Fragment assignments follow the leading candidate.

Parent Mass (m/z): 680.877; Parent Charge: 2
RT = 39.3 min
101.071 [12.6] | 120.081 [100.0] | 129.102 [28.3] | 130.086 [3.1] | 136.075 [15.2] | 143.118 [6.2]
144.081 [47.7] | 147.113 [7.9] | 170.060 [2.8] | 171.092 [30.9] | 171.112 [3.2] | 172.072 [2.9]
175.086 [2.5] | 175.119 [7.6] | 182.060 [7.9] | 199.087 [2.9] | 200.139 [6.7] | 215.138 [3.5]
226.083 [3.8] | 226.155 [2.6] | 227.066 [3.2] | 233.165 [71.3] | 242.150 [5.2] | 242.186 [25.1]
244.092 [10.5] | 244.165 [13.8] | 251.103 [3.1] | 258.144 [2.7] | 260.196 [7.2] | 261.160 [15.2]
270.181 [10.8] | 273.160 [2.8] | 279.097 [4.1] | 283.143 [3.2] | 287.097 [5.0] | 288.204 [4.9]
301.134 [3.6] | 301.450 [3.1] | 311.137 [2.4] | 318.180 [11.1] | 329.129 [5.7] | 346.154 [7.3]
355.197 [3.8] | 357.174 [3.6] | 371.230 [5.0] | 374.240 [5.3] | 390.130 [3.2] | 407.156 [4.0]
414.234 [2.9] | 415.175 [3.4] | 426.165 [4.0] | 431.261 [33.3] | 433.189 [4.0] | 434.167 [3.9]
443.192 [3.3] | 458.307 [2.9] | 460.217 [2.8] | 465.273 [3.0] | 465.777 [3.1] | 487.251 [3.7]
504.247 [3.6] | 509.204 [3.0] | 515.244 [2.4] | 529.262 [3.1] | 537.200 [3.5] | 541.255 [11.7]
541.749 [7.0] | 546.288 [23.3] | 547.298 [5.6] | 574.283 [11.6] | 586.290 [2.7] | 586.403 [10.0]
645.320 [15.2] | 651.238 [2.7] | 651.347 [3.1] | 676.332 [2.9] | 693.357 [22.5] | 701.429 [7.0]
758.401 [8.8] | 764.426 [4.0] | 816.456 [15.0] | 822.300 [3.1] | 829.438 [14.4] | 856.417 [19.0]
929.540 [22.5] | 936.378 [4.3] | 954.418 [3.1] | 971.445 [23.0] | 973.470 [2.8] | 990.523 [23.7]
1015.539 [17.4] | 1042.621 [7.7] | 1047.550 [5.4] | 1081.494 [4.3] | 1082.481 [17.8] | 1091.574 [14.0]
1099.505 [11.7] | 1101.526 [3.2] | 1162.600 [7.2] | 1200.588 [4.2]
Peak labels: 175.119 is y1 | 288.204 is y2 | 651.347 is y5 | 764.426 is y6 | 990.523 is y8 | 1091.574 is y9 | 546.288 is y9^2 | 270.181 is b2 | 371.230 is b3 | 487.251 is y8-17^2 | 129.102 is a1 | 242.186 is a2 | 136.075 is Y immonium
Candidates, best first:
#1 [Carbamidomethyl]-VLTPELYAELR, probability 55%
#2 another sequence or form, probability 45%
Neutral mass: 1359.739 Da

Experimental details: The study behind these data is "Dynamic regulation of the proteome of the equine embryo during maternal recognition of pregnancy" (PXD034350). Sample organism: Equus caballus. Sample details: material: embryo (conceptus). Proteins were digested with trypsin. Peptides were fragmented with HCD and the spectra were recorded on Q Exactive HF.